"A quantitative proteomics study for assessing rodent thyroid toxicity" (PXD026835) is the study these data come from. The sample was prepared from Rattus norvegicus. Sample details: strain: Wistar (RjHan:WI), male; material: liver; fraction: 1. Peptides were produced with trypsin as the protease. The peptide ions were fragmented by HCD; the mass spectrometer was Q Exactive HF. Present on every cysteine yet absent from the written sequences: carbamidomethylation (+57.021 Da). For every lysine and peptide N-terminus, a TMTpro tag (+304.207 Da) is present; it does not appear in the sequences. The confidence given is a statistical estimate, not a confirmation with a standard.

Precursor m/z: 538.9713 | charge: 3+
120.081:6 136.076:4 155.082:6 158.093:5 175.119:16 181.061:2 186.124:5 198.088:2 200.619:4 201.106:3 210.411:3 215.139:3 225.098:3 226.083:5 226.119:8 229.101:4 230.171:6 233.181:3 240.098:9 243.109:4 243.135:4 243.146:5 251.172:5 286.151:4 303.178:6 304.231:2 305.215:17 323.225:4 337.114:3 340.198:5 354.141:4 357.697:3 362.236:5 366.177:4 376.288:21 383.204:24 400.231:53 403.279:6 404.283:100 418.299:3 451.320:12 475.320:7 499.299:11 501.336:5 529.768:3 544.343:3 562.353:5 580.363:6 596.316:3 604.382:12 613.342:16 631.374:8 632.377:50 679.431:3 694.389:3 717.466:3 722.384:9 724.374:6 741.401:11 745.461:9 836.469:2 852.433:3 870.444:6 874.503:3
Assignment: VPMLEQNVPGAR 99%
Modified residues: only the fixed ones | Formula: C64[13C]7H120N18[15N]2O20S | Precursor error: +2.3 ppm | Observed mass: 1613.892 Da
What each peak is:
175.119 y1
303.178 y3
400.231 y4
200.619 y4²⁺
499.299 y5
613.342 y6
741.401 y7
870.444 y8
404.283 b1
501.336 b2
632.377 b3
745.461 b4
874.503 b5
158.093 y1-NH3
286.151 y3-NH3
383.204 y4-NH3
596.316 y6-NH3
724.374 y7-NH3
852.433 y8-H2O
376.288 a1
604.382 a3
717.466 a4
155.082 internal PG
201.106 internal PM-CO
215.139 internal LE-CO
226.119 internal PGA
229.101 internal PM
243.109 internal QN
243.135 internal LE
305.215 cleaved tag